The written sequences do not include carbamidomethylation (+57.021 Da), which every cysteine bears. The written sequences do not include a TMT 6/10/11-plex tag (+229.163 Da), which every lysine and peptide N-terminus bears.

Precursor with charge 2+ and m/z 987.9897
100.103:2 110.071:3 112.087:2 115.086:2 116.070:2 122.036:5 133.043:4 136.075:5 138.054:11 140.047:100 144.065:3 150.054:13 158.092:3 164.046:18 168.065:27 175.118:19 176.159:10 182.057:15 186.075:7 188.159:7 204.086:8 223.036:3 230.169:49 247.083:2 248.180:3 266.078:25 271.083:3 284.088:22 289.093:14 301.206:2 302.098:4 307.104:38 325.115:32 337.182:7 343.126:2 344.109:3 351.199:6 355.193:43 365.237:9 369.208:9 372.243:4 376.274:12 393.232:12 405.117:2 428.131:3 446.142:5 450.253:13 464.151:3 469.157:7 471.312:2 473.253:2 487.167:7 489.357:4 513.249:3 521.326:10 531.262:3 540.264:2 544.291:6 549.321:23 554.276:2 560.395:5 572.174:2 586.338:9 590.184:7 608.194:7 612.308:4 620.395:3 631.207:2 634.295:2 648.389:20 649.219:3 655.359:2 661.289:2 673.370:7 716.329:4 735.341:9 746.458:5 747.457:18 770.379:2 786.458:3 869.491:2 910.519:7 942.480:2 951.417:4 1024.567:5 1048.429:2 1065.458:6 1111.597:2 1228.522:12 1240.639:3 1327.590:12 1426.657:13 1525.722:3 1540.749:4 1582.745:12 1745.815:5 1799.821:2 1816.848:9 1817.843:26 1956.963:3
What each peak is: 175.118 (y1) | 634.295 (y5) | 735.341 (y6) | 951.417 (y8) | 1065.458 (y9) | 1228.522 (y10) | 1327.590 (y11) | 1426.657 (y12) | 1525.722 (y13) | 1582.745 (y14) | 393.232 (b1) | 450.253 (b2) | 549.321 (b3) | 648.389 (b4) | 747.457 (b5) | 910.519 (b6) | 1024.567 (b7) | 1111.597 (b8) | 1240.639 (b9) | 158.092 (y1-NH3) | 1048.429 (y9-NH3) | 365.237 (a1) | 521.326 (a3) | 620.395 (a4) | 112.087 (Imm-R-NH3) | 133.043 (Imm-C(cam)) | 136.075 (Imm-Y) | 230.169 (cleaved tag)
Rank 1: YGVVVYNSETGCIER, very strong
Bonds covered: 11 of 14
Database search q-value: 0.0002
Protein's organism: Nematostella vectensis
Measured neutral mass: 1973.965 Da
Stretches of unproven order: G11-E14

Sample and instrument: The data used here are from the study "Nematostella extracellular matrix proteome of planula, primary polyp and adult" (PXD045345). The material is from Nematostella vectensis. Conditions of this sample: material: decellularized mesoglea (extracellular matrix). The protein sample was treated with trypsin for digestion. Run on Q Exactive.